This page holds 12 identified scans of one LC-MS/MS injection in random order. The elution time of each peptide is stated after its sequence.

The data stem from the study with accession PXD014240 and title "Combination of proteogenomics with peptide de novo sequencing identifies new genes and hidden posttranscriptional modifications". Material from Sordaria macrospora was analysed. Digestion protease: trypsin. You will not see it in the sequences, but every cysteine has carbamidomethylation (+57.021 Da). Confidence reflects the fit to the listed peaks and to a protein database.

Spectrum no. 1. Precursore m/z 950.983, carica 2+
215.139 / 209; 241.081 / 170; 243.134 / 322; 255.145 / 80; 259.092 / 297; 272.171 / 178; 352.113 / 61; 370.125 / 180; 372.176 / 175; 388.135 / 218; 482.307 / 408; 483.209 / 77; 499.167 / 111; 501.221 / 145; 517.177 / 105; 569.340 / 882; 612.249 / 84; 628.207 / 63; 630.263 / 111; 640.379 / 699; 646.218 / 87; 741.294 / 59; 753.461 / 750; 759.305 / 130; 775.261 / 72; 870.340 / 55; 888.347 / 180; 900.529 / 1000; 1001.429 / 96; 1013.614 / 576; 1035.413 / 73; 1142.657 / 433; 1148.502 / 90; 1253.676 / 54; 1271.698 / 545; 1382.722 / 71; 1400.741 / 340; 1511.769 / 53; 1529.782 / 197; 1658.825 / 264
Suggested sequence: IEEEEEELFLASPLPR
Assignment confidence: 0.99
Interpreted peaks: a2 215.139, EE-H2O internal 241.081, b2 243.134, y2-NH3 255.145, EE internal 259.092, y2 272.171, EEE-H2O internal 370.125, b3 372.176, EEE internal 388.135, y4 482.307, b4-H2O 483.209, b4 501.221, EEEE internal 517.177, y5 569.340, b5-H2O 612.249, b5 630.263, y6 640.379, b6-H2O 741.294, y7 753.461, b6 759.305, b7-H2O 870.340, b7 888.347, y8 900.529, b8 1001.429, y9 1013.614, y10 1142.657, b9 1148.502, y11 1271.698, y12-H2O 1382.722, y12 1400.741, y13-H2O 1511.769, y13 1529.782, y14 1658.825
RT: 78.0 min

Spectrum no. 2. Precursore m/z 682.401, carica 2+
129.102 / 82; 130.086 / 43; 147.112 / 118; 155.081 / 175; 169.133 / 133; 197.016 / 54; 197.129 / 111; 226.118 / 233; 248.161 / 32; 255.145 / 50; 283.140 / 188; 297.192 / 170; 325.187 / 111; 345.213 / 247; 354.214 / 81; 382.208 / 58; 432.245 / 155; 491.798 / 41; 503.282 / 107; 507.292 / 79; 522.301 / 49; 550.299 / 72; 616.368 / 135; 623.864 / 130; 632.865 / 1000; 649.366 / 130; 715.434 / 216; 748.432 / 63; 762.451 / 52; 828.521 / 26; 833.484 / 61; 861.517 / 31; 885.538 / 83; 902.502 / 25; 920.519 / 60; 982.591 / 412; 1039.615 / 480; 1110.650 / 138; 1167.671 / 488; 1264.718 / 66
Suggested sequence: VPGAGPGIVIASPTK
Assignment confidence: 0.99
Interpreted peaks: y1-H2O 129.102, y1-NH3 130.086, y1 147.112, PG internal 155.081, a2 169.133, b2 197.129, PGA internal 226.118, y2 248.161, PGAG internal 283.140, a4 297.192, b4 325.187, y3 345.213, a5 354.214, b5 382.208, y4 432.245, y10 2+ 491.798, y5 503.282, y6 616.368, y14-H2O 2+ 623.864, y14 2+ 632.865, b8 649.366, y7 715.434, b9 748.432, y8 828.521, b10 861.517, y9 885.538, y10 982.591, y11 1039.615, y12 1110.650, y13 1167.671, y14 1264.718
RT: 46.9 min

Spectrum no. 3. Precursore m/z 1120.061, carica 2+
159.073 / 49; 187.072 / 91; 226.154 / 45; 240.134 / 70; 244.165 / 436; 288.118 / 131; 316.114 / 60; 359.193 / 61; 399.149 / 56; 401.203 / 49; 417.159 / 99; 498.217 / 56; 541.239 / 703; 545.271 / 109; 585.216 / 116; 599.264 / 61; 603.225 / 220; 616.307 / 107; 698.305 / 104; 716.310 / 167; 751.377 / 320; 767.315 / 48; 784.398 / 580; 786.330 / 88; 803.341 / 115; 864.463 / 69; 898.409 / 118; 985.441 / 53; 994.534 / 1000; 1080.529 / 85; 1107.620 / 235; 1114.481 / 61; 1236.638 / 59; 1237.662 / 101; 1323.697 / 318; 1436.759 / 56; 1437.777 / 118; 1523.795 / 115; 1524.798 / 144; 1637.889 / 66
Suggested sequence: DAETGELSLSELPIPAAWDPK
Assignment confidence: 0.99
Interpreted peaks: b2 187.072, y2-H2O 226.154, PAA internal 240.134, y2 244.165, a3 288.118, b3 316.114, y3 359.193, b4-H2O 399.149, TGEL internal 401.203, b4 417.159, PAAWD internal 541.239, y4 545.271, b6-H2O 585.216, b6 603.225, y5 616.307, b7-H2O 698.305, b7 716.310, y7 784.398, b8 803.341, b9-H2O 898.409, b10-H2O 985.441, y9 994.534, y10 1107.620, b11-H2O 1114.481, y12 1323.697, y14 1523.795, y14 13C 1524.798
RT: 101.2 min

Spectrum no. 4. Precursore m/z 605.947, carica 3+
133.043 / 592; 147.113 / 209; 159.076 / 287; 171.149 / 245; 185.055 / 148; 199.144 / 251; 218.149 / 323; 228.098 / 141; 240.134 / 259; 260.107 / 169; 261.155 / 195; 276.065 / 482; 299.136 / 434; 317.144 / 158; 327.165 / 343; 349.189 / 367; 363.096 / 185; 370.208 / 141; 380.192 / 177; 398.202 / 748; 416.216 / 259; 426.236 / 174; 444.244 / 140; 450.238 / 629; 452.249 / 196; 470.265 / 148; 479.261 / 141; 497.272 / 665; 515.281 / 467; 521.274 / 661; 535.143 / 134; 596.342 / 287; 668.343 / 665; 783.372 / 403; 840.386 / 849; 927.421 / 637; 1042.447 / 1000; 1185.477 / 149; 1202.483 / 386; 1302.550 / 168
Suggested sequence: ASGTVVVCDSGDFATMAK
Assignment confidence: 0.99
Interpreted peaks: immonium C(cam) 133.043, y1 147.113, b2 159.076, VV-CO internal 171.149, VV internal 199.144, y2 218.149, VC internal 260.107, CD internal 276.065, b4-H2O 299.136, b4 317.144, y3 349.189, CDS internal 363.096, b5-H2O 398.202, b5 416.216, y4 450.238, b6-H2O 497.272, b6 515.281, y5 521.274, b7-H2O 596.342, y6 668.343, y7 783.372, y8 840.386, y9 927.421, y10 1042.447, y11 1202.483
RT: 49.1 min

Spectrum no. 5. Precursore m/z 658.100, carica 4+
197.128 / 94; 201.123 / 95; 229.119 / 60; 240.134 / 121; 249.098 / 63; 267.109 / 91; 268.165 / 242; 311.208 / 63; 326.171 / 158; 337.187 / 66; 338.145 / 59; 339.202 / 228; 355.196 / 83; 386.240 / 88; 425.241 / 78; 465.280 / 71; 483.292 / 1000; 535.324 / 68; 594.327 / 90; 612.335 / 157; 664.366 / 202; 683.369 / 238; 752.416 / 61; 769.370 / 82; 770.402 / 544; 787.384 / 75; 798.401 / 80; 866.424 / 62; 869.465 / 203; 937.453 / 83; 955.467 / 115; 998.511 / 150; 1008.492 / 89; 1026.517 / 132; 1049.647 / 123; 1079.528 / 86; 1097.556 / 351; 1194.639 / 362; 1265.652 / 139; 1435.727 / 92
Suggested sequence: EVAKEETPAAAPAVAPVEVSAEPPAAK
Assignment confidence: 0.99
Interpreted peaks: PV internal 197.128, a2 201.123, b2 229.119, PAA internal 240.134, PAV internal 268.165, PVE internal 326.171, PPAA internal 337.187, APAV internal 339.202, y4 386.240, PVEV internal 425.241, y5 483.292, PAVAPV internal 535.324, y6-H2O 594.327, y6 612.335, y7 683.369, b7-H2O 769.370, y8 770.402, b7 787.384, b8-H2O 866.424, y9 869.465, b9-H2O 937.453, b9 955.467, y10 998.511, b10-H2O 1008.492, b10 1026.517, b11-H2O 1079.528, b11 1097.556, y12 1194.639, b13 1265.652, b15 1435.727
RT: 48.5 min

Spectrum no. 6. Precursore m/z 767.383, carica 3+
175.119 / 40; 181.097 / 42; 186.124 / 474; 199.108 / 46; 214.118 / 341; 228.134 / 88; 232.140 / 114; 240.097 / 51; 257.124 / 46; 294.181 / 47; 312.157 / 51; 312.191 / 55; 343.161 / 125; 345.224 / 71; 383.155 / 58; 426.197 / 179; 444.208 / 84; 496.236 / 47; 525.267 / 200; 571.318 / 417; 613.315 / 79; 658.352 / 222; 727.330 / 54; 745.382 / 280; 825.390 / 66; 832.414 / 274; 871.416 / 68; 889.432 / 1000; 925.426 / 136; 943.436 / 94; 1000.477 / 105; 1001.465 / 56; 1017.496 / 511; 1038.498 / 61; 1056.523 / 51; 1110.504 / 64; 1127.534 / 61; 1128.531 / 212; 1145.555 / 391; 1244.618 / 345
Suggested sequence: NVETVSDPTIVQQGSSSPELGR
Assignment confidence: 0.99
Interpreted peaks: y1 175.119, PT-H2O internal 181.097, a2 186.124, PT internal 199.108, b2 214.118, VQ internal 228.134, y2 232.140, QQ internal 257.124, PTI-H2O internal 294.181, PTI internal 312.191, b3 343.161, y3 345.224, b4-H2O 426.197, b4 444.208, b5-H2O 525.267, y5 571.318, y6 658.352, b7-H2O 727.330, y7 745.382, y8 832.414, y9 889.432, b9-H2O 925.426, b9 943.436, y10 1017.496, b10 1056.523, y11-H2O 1127.534, y11-NH3 1128.531, y11 1145.555, y12 1244.618
RT: 49.2 min

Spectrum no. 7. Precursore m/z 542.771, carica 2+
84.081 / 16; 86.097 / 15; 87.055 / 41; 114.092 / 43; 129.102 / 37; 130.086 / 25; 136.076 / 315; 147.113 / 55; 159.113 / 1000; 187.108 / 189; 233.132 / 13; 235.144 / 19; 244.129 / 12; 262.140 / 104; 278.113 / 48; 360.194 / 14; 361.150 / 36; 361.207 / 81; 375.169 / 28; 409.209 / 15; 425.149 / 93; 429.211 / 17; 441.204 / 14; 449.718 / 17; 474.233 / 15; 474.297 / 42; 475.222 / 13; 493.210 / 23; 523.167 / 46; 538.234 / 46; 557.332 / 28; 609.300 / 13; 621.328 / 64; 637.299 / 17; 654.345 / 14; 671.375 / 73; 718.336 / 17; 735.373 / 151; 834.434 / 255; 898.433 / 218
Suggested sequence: SVYNM(ox)IVDK
Assignment confidence: 0.99
Interpreted peaks: immonium K-NH3 84.081, immonium L/I 86.097, immonium N 87.055, y1-H2O 129.102, y1-NH3 130.086, immonium Y 136.076, y1 147.113, a2 159.113, b2 187.108, y2-H2O 244.129, y2 262.140, YN internal 278.113, M(ox)IV internal 360.194, y3 361.207, NM(ox)I internal 375.169, YNM(ox) internal 425.149, y7-NH3 2+ 441.204, y7 2+ 449.718, y4 474.297, M(ox)IVD internal 475.222, YNM(ox)I internal 538.234, y5-CH4SO 557.332, y5 621.328, y6-CH4SO 671.375, y6 735.373, y7-CH4SO 834.434, y7 898.433
RT: 27.6 min

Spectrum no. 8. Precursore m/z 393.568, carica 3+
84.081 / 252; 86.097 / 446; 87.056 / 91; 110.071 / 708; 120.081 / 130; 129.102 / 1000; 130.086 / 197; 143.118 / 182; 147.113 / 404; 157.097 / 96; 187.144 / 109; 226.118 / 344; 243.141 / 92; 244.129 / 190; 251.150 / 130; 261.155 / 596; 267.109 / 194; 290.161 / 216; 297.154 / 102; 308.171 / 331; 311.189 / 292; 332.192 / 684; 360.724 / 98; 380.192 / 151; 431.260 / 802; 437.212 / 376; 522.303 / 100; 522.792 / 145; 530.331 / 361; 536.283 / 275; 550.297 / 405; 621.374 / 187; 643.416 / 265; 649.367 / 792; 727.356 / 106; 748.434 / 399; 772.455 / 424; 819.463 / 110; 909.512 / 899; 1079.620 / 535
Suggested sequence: VGLHELVVANK
Assignment confidence: 0.99
Interpreted peaks: immonium K-NH3 84.081, immonium L/I 86.097, immonium N 87.056, immonium H 110.071, a2 129.102, y1-NH3 130.086, y1 147.113, b2 157.097, y2-NH3 244.129, LH internal 251.150, y2 261.155, HE internal 267.109, GLH internal 308.171, y3 332.192, LHE internal 380.192, y4 431.260, GLHE internal 437.212, y5 530.331, b5 536.283, a6 621.374, y6 643.416, b6 649.367, b7 748.434, y7 772.455, y8 909.512, y10 1079.620
RT: 30.3 min

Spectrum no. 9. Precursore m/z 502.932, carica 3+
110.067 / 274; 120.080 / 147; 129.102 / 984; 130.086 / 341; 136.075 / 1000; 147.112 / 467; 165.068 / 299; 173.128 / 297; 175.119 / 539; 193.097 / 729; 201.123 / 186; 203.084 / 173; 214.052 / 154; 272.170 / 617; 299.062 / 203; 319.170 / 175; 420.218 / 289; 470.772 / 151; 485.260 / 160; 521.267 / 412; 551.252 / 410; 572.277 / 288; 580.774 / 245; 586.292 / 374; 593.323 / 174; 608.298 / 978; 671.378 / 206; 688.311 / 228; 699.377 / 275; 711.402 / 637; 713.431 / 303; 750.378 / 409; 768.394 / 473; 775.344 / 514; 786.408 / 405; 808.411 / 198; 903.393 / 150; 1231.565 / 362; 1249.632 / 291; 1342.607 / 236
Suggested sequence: STRPGSISLSTTGSR
Assignment confidence: 0.99
Interpreted peaks: y1 175.119, y3 319.170, y4 420.218, y5 521.267, b6 586.292, y6 608.298, a7 671.378, b7 699.377, b8-H2O 768.394, b8 786.408, y8 808.411
RT: 17.3 min

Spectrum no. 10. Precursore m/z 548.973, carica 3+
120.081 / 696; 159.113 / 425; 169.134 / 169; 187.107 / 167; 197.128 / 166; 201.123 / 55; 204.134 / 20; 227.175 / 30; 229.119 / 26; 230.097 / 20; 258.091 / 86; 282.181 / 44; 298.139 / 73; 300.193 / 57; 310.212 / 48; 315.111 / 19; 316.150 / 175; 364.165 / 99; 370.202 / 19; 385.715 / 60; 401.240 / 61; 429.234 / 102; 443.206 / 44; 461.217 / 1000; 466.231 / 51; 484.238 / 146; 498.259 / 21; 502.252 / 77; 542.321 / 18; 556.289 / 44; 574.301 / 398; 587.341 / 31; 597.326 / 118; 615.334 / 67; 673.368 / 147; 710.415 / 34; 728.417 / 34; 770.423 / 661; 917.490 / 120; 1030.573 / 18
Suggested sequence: SVLSDILFPVLPCGK
Assignment confidence: 0.99
Interpreted peaks: immonium F 120.081, a2 159.113, PV-CO internal 169.134, b2 187.107, PV internal 197.128, LS internal 201.123, y2 204.134, IL internal 227.175, DI internal 229.119, PC-CO internal 230.097, PC internal 258.091, b3-H2O 282.181, LSD-H2O internal 298.139, b3 300.193, PVL internal 310.212, PCG internal 315.111, LSD internal 316.150, y3 364.165, y7 2+ 385.715, LSDI internal 429.234, y4-H2O 443.206, y4 461.217, b5-H2O 484.238, b5 502.252, y5 574.301, a6 587.341, b6-H2O 597.326, b6 615.334, y6 673.368, b7 728.417, y7 770.423, y8 917.490, y9 1030.573
RT: 98.9 min

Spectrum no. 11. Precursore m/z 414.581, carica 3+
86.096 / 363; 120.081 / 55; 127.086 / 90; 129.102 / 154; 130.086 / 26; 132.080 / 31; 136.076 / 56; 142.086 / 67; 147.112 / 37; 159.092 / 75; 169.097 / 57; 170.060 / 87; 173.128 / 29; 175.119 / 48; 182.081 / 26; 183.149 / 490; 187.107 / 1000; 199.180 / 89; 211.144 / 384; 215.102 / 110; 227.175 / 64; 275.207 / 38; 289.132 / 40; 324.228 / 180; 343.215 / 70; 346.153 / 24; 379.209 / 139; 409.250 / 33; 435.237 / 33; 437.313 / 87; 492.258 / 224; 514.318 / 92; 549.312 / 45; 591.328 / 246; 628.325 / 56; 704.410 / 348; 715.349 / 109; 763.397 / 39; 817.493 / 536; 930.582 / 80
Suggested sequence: DVPIILVGCKK
Assignment confidence: 0.99
Interpreted peaks: immonium L/I 86.096, y1-H2O 129.102, y1-NH3 130.086, y1 147.112, PI-CO internal 183.149, a2 187.107, II-CO internal 199.180, PI internal 211.144, b2 215.102, II internal 227.175, y2 275.207, CK internal 289.132, PII internal 324.228, y9 3+ 343.215, GCK internal 346.153, y7 2+ 409.250, y3 435.237, PIIL internal 437.313, y4 492.258, y9 2+ 514.318, y5 591.328, y6 704.410, y7 817.493, y8 930.582
RT: 48.2 min

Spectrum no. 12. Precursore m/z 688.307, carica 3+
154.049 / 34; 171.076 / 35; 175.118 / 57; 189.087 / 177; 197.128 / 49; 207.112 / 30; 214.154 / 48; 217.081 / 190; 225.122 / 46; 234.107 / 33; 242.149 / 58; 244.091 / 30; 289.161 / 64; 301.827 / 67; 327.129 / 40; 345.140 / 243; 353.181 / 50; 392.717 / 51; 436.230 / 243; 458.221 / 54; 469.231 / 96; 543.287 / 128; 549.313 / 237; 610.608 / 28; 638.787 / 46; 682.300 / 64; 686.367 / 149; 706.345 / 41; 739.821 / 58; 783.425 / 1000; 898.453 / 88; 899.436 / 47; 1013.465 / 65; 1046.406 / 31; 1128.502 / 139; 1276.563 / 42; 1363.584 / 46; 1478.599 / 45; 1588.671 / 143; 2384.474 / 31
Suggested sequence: SEQLQDSFDDDPHLFNR
Assignment confidence: 0.99
Interpreted peaks: y1 175.118, a2 189.087, QL-CO internal 214.154, b2 217.081, QL internal 242.149, QD internal 244.091, y2 289.161, b3-H2O 327.129, b3 345.140, y3 436.230, b4 458.221, y4 549.313, precursor-H2O 3+ 682.300, y5 686.367, y6 783.425, y7 898.453, y8 1013.465, y9 1128.502, y13-NH3 1588.671
RT: 51.6 min